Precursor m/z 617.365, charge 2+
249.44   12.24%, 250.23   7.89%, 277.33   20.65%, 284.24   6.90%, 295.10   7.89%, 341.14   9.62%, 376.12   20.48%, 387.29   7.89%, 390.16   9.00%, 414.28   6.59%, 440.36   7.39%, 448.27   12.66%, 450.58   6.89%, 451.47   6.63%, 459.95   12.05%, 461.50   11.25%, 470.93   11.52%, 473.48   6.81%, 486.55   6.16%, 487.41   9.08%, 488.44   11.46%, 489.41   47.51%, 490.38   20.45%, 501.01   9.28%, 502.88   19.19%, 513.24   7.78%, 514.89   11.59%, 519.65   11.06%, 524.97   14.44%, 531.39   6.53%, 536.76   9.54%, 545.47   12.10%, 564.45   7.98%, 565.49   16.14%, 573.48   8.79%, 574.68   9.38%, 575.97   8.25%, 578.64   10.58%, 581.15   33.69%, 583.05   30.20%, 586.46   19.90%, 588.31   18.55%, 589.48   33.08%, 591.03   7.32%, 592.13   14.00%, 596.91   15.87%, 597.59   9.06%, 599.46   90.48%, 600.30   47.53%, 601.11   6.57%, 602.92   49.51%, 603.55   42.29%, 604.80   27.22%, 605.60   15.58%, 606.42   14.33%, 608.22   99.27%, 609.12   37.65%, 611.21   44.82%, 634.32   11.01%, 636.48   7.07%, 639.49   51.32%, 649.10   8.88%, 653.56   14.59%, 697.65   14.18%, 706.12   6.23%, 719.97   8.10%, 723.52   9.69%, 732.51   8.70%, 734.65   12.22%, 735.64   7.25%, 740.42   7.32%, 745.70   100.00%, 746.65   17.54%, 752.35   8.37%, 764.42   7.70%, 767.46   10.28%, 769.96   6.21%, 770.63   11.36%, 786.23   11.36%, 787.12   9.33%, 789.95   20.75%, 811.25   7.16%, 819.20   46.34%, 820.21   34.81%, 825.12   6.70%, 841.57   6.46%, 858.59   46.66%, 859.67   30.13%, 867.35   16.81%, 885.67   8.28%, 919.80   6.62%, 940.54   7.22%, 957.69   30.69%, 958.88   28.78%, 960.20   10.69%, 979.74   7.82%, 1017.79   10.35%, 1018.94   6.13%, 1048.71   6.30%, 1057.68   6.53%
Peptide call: YLVLPSLVSSR
Chance of being right: 95%
Modified residues: none; Explained intensity: 27%; Bonds covered: 6 of 10; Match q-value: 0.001; Observed mass: 1232.715 Da
Peak labels:
277.33: b2
448.27: y4
461.50: a4
489.41: b4
490.38: b4 M+1
586.46: b5
608.22: parent-H2O^2
745.70: y7
746.65: y7 M+1
841.57: y8-NH3
858.59: y8
859.67: y8 M+1
885.67: b8
940.54: y9-NH3
957.69: y9

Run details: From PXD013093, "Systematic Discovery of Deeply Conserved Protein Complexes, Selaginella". Taxon: Selaginella moellendorffii. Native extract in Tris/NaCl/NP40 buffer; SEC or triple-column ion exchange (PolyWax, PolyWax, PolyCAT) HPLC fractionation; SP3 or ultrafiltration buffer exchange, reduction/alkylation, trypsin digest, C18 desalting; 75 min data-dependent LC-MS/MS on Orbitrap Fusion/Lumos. The sample: run type: fraction series; material: green tissue; extract: native protein extract, size exclusion chromatography; fraction: SEC fraction 40. Digestion enzyme: trypsin. MS instrument: Orbitrap Fusion Lumos. Fragment masses are of low resolution, good to about 0.5 m/z.